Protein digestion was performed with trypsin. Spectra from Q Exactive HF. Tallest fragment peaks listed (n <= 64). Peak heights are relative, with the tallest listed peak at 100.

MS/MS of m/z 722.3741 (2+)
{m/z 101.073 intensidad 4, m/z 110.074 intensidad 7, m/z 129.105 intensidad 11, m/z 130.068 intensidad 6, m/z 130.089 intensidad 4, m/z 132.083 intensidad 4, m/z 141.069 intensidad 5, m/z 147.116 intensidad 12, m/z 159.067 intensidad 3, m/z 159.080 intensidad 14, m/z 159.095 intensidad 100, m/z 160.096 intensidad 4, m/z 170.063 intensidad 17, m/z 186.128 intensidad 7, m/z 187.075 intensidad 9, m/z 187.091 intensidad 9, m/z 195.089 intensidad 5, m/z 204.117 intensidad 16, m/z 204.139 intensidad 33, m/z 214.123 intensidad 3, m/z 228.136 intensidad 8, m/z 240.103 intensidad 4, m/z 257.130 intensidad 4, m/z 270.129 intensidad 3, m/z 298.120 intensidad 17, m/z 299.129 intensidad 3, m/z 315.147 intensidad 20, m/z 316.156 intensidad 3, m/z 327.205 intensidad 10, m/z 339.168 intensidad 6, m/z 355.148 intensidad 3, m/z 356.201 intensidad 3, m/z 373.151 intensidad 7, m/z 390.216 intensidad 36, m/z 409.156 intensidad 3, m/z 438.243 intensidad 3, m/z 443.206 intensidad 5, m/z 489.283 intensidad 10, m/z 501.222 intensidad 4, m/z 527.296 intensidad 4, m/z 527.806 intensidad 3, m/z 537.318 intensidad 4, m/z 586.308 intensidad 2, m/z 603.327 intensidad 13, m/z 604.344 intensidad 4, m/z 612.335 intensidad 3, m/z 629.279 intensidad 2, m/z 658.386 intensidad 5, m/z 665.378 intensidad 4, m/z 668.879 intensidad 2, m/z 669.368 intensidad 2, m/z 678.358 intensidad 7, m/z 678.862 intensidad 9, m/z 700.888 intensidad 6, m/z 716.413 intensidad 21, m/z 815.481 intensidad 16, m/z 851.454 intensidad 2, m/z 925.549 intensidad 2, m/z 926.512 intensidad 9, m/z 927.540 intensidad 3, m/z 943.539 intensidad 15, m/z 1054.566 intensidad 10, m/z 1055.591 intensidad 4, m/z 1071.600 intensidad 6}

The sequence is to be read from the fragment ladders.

At charge 2+, a precursor m/z of 722.3741 gives a neutral mass of 1442.734 Da.

y series, C-terminal residue first, counted from water plus a proton (19.018):
y1 147.116: +128.098 = K
y3 390.216: +243.100 = a gap that fits D + Q, or E + N, or G + W (order open)
y4 489.283: +99.067 = V
y5 603.327: +114.044 = N
y6 716.413: +113.086 = L/I
y7 815.481: +99.068 = V
y8 943.539: +128.058 = Q
y9 1071.600: +128.061 = Q
Last y -> MH+ (whole peptide): 372.14 = maybe W + W

Beginning at a proton (1.007), read the b ions from the N-terminus:
b? 187.075: +186.068 = a gap that fits W, or A + D, or E + G (order open)
b? 373.151: +186.076 = W
b? 629.279: +256.128 = maybe Q + Q

Sequence with mass gaps: (186.068 Da)WQQVLNV(243.100 Da)K. L is written for L/I.

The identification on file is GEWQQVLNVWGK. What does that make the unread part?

GE weighs 186.064, for the gap of 186.068.
WG weighs 243.101, for the gap of 243.100.
Its calculated mass is 1442.731 Da, and the precursor gives 1442.734.

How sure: 0.99
Ion assignments: {"130.089": "y1-NH3", "147.116": "y1", "187.075": "b2", "327.205": "internal VLN", "373.151": "b3", "390.216": "y3", "443.206": "internal WQQ", "489.283": "y4", "586.308": "y5-NH3", "603.327": "y5", "629.279": "b5", "716.413": "y6", "815.481": "y7", "926.512": "y8-NH3", "943.539": "y8", "1054.566": "y9-NH3", "1071.600": "y9"}